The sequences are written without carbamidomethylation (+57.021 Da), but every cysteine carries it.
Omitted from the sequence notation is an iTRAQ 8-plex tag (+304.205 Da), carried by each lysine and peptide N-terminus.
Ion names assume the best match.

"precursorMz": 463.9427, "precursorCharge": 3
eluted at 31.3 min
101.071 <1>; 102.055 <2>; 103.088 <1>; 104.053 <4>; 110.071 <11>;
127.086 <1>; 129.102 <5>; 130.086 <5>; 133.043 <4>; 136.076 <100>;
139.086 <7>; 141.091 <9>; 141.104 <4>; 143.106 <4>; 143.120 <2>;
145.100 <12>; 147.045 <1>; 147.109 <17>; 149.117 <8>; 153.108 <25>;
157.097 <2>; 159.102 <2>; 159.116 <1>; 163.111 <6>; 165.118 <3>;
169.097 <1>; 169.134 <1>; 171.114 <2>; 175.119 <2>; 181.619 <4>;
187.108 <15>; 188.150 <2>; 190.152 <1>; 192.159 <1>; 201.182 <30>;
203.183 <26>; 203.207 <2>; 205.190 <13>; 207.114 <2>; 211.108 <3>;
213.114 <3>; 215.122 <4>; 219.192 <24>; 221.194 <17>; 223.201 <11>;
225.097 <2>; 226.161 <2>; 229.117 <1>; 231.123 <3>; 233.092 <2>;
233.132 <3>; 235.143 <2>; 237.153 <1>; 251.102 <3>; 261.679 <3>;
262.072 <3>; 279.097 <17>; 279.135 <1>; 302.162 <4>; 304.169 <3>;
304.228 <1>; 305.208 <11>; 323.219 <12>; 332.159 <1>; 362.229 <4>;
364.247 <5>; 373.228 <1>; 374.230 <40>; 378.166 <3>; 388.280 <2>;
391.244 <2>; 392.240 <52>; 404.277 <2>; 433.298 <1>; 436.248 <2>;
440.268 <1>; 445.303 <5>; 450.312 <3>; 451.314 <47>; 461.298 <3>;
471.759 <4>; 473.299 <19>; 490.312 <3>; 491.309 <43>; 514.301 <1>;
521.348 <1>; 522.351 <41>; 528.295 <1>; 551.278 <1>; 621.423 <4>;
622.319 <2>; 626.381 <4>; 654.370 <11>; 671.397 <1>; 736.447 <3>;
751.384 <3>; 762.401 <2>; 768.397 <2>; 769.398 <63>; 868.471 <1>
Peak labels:
451.314	y1
226.161	y1^2+
522.351	y2
261.679	y2^2+
621.423	y3
736.447	y4
392.240	b1
491.309	b2
654.370	b3
769.398	b4
868.471	b5
473.299	b2-H2O
751.384	b4-H2O
364.247	a1
626.381	a3
251.102	int YD-CO
279.097	int YD
136.076	immonium Y
305.208	intact tag
Sequence: SVYDVAK
Confidence: firm, 98%
Elemental formula: C49[13C]14H104N14[15N]2O18
Error: -4.5 ppm
Bond coverage: 6 of 6
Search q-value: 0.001
Protein match: Metastasis associated 1 (MTA1, A0A452G076)
Position in protein: 297-303
Protein's organism: Capra hircus

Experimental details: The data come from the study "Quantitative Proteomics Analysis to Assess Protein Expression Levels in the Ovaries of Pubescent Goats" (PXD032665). Sample from Capra hircus. Recorded for this sample: strain: Anhui white goat; material: ovary; itraq mix: prepubertal and pubertal ovaries. The peptides result from digestion with trypsin. Recorded on Q Exactive HF.